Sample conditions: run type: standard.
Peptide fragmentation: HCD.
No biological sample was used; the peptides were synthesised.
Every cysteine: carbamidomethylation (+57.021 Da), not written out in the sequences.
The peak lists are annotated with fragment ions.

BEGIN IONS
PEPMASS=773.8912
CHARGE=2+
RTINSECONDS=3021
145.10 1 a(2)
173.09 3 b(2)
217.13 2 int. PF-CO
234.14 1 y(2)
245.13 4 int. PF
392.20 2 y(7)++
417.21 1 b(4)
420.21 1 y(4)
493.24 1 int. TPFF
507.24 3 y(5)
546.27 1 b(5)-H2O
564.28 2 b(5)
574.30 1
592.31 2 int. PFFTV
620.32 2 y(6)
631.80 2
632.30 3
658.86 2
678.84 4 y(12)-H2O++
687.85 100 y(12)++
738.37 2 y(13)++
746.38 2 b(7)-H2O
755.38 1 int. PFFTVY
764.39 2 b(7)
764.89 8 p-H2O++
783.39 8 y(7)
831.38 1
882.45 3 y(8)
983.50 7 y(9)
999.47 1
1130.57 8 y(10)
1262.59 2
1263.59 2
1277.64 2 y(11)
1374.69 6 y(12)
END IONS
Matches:
- ATPFFTVYISADSK [0.99]
Modifications: none | Molecular formula: C73H107N15O22 | Share of listed intensity explained: 93% | Stretches of unproven order: A11-D12, S13-K14